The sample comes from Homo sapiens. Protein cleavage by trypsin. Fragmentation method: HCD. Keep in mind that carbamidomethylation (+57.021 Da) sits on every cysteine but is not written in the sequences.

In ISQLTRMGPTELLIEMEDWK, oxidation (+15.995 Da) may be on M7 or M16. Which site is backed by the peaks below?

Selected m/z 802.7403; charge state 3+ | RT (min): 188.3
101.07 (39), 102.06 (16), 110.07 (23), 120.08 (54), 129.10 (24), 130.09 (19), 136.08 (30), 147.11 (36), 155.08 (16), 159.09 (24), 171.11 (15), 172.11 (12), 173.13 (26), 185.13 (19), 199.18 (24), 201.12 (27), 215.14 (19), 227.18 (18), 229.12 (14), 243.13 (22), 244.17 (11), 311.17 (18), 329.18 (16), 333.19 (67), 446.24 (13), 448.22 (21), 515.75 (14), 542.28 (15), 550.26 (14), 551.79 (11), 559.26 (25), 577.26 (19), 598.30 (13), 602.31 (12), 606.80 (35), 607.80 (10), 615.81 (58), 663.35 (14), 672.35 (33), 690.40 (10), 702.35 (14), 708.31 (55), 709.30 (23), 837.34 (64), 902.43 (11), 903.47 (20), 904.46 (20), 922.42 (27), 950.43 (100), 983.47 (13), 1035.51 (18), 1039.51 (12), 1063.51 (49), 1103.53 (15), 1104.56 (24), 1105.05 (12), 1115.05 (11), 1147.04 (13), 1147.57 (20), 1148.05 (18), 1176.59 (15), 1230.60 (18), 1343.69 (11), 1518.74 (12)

b11(2+) at 615.81, y6 at 837.34 and y7 at 950.43: consistent with M7, not with M16. M7 is the modified position, so the peptide reads ISQLTRM[Oxidation]GPTELLIEMEDWK.

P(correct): 0.99
Fragment matches:
950.43 y7
333.19 y2
837.34 y6
615.81 b11(2+)
708.31 y5
1063.51 y8
101.07 imm Q
147.11 y1
606.80 b11-18(2+)
672.35 b12(2+)
201.12 b2
173.13 a2
129.10 y1-18
159.09 imm W
199.18 int. LL-28
243.13 int. EL
448.22 y3
903.47 b8
215.14 int. LT
577.26 y4
130.09 y1-17
1230.60 b11
227.18 int. LL
311.17 b3-18
329.18 b3
102.06 imm E
155.08 int. GP
1176.59 y9
542.28 b10-18(2+)
1103.53 y18(2+)
663.35 b12-18(2+)
1147.04 y19(2+)
1039.51 y17(2+)
1343.69 b12